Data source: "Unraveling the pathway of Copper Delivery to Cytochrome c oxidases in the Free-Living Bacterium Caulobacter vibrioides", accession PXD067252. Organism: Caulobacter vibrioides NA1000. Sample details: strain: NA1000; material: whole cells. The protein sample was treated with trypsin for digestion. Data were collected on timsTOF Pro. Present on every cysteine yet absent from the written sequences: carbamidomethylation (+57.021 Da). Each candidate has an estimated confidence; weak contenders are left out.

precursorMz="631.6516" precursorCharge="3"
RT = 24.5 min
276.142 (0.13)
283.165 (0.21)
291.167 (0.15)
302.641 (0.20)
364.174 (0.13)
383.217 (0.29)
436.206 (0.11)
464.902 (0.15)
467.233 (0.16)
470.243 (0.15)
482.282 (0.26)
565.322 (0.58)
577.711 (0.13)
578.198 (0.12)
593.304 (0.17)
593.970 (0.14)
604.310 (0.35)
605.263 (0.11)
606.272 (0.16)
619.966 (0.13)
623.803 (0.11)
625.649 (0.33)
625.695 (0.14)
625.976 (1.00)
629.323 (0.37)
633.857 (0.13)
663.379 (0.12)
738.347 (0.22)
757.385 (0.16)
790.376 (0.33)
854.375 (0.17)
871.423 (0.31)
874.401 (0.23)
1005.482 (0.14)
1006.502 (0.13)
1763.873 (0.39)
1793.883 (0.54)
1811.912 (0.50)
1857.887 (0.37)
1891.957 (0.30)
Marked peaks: y3 at 383.217; y4 at 482.282; y5 at 629.323; y6 at 757.385; y7 at 871.423; y7^2+ at 436.206; y5-64 at 565.322; b5-18 at 467.233; b6-17 at 605.263; b6-18^2+ at 302.641; b8-18 at 790.376; b10-17 at 1005.482; b12-18^2+ at 623.803; prec-18^3+ at 625.649; prec-17^3+ at 625.976
ID: QGADLHVSTINQM(+15.99)VAHR
ID confidence: 90%
Other candidates: none found
Elemental formula: C78H129N27O26S | Monoisotopic mass: 1891.9323 Da | Bonds covered: 5 of 16 | Taxon: Caulobacter vibrioides